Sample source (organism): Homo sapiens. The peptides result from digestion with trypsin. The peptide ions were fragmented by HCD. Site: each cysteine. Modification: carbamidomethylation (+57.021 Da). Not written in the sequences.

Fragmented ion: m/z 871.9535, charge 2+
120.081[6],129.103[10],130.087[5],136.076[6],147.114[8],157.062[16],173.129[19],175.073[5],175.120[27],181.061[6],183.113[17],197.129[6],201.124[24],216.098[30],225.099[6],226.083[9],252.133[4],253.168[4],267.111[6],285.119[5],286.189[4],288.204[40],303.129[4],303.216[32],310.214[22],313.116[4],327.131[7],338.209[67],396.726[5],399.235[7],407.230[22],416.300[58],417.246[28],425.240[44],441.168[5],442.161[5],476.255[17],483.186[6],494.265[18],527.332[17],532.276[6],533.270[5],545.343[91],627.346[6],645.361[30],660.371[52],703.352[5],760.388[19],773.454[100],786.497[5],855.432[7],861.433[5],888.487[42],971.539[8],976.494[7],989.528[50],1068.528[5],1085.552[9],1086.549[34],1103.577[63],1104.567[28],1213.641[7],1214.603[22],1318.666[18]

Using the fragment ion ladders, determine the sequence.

The precursor sits at m/z 871.9535 with charge 2+, so the neutral mass is 1741.892 Da.

y series (read from the C-terminus; start 19.018, water plus a proton):
y1 147.114: +128.096 = K
y2 303.216: +156.102 = R
y3 416.300: +113.084 = L/I
y4 545.343: +129.043 = E
y5 660.371: +115.028 = D
y6 773.454: +113.083 = L/I
y7 888.487: +115.033 = D
y8 989.528: +101.041 = T
y9 1103.577: +114.049 = N
y11 1318.666: +215.089 = perhaps N + T, or Q + S (order unknown)
Mass difference, last y ion to MH+: 424.23 = residues not identified by this step

b-ion ladder, read starting at the N-terminus, from a single proton (1.007):
b 338.209: +337.202 = residues not identified by this step
b 425.240: +87.031 = S
b 855.432: +430.192 = residues not identified by this step

The steps fix [337.202 Da]S[215.089 Da]NTDLDELRK, where a mass stands for residues that they leave open. L = Leu or Ile.

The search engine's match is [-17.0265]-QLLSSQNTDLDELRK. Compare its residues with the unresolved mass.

[-17.0265]-QLL weighs 337.200, for the gap of 337.202.
SQ weighs 215.091, for the gap of 215.089.
The whole peptide comes to 1741.885 Da, against 1741.892 measured.

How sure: very high
Explained peaks:
- 129.103: y(1)-18
- 130.087: y(1)-17
- 147.114: y(1)
- 157.062: SS-18 internal
- 173.129: LS-28 internal
- 175.073: SS internal
- 183.113: LS-18 internal
- 197.129: a(2)
- 201.124: LS internal
- 216.098: SQ internal
- 285.119: SSQ-18 internal
- 286.189: y(2)-17
- 303.129: SSQ internal
- 303.216: y(2)
- 310.214: a(3)
- 338.209: b(3)
- 399.235: ELR internal
- 407.230: b(4)-18
- 416.300: y(3)
- 425.240: b(4)
- 494.265: b(5)-18
- 527.332: y(4)-18
- 545.343: y(4)
- 660.371: y(5)
- 703.352: y(12)^2+
- 773.454: y(6)
- 855.432: b(8)
- 888.487: y(7)
- 989.528: y(8)
- 1086.549: y(9)-17
- 1103.577: y(9)
- 1214.603: y(10)-17
- 1318.666: y(11)